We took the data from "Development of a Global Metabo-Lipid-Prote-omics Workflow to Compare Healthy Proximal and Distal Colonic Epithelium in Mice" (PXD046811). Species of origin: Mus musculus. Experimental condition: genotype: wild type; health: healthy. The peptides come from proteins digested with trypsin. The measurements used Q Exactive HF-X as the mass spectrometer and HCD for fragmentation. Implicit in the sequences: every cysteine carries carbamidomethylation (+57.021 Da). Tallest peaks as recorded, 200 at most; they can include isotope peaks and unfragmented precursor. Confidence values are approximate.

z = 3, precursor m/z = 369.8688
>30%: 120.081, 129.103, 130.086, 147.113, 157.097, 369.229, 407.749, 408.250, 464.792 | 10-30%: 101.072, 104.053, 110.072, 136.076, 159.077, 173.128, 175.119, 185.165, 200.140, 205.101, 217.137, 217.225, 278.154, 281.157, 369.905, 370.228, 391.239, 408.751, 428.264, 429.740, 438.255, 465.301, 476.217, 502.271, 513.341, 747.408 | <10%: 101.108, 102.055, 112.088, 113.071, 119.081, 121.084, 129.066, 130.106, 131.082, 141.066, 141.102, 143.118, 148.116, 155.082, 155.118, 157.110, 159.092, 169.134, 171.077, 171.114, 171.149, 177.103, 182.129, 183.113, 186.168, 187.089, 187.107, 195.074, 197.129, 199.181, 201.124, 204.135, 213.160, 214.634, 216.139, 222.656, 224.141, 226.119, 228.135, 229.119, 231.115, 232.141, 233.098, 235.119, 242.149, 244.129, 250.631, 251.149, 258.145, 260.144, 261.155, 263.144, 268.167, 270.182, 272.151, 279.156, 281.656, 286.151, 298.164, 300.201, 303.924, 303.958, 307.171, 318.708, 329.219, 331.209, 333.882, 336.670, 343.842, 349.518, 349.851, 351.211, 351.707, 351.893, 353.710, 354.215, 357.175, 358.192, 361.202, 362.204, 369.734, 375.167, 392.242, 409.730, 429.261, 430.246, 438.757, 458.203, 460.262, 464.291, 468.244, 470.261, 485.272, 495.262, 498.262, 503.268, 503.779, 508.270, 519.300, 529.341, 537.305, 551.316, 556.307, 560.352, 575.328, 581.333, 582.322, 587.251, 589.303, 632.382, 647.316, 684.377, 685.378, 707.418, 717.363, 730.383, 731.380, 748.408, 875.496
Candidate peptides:
1) TMKDIQIMK [99%]
Mods: none | Molecular formula: C47H86N12O14S2 | Monoisotopic mass: 1106.5828 Da | Cleavages seen: 8 of 8 | Protein match: Serine protease inhibitor Kazal-type 4 (Spink4, O35679) | Order not shown by the fragments: none
Fragment assignments: 147.113 is y1 | 278.154 is y2 | 391.239 is y3 | 519.300 is y4 | 632.382 is y5 | 747.408 is y6 | 875.496 is y7 | 438.255 is y7^2+ | 503.779 is y8^2+ | 233.098 is b2 | 476.217 is b4 | 589.303 is b5 | 717.363 is b6 | 129.103 is y1-H2O | 130.086 is y1-NH3 | 260.144 is y2-H2O | 502.271 is y4-NH3 | 730.383 is y6-NH3 | 429.740 is y7-NH3^2+ | 495.262 is y8-NH3^2+ | 458.203 is b4-H2O | 286.151 is b5-H2O^2+ | 205.101 is a2 | 357.175 is internal DIQ | 470.261 is internal DIQI | 485.272 is internal KDIQ | 101.072 is immonium Q | 101.108 is immonium K | 104.053 is immonium M | 130.106 is y1-H2O M+1 | 148.116 is y1 M+1 | 279.156 is y2 M+1 | 392.242 is y3 M+1 | 438.757 is y7^2+ M+1 | 731.380 is y6-NH3 M+1 | 748.408 is y6 M+1